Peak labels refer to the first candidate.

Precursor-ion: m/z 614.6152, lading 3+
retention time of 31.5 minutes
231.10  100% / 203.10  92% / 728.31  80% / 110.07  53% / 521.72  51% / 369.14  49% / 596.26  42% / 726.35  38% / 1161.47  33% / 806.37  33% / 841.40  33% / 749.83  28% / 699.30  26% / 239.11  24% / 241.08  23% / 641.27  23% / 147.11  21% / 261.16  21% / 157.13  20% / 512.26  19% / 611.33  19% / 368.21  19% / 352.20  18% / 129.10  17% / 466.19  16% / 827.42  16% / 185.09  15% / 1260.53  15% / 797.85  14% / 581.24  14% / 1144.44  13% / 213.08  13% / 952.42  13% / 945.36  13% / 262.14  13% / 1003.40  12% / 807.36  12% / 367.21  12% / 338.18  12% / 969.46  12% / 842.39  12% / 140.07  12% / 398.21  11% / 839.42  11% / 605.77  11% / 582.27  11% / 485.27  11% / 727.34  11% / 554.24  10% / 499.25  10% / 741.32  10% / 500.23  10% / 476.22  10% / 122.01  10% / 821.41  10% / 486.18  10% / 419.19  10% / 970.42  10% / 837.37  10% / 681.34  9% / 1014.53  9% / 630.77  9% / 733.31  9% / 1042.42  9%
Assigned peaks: 147.11: y1+ +K | 261.16: y2+ +N | 398.21: y3+ +H | 512.26: y4+ +N | 611.33: y5+ +V | 726.35: y6+ +D | 1003.40: y8+ +C(mmts)Q | 1161.47: y10+ +GT | 581.24: y10++ | 1260.53: y11+ +V | 630.77: y11++ | 699.30: y12++ +H | 749.83: y13++ +T | 806.37: y14++ +I | 231.10: b2+ +TE | 681.34: b6+ | 839.42: b8+ +GT | 129.10: y1-H2O+ | 837.37: y7-NH3+ | 419.19: y7-NH3++ | 1144.44: y10-NH3+ | 741.32: y13-NH3++ | 797.85: y14-NH3++ | 213.08: b2-H2O+ | 821.41: b8-H2O+ | 970.42: b9-H2O+ | 203.10: a2+ | 239.11: internal TH | 338.18: internal THV | 352.20: internal ITH | 110.07: immonium H
Best hit: TEITHVGTC(mmts)QDVNHNK, probability 0.99
Mods: methylthio (MMTS) blocking on C9; Monoisotopic mass: 1840.8196 Da; Error: +2.3 ppm; Bond coverage: 12 of 15; Protein: Desmoplakin (Dsp, F1LMV6); Order not fixed by the main ion series: T1-E2, G7-T8, C9-Q10

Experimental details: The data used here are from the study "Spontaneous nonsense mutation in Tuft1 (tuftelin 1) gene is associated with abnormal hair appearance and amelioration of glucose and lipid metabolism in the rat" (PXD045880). The sample derives from Rattus norvegicus. Cleavage enzyme: trypsin. Mass spectrometer: Orbitrap Exploris 480. Fragmentation method: HCD.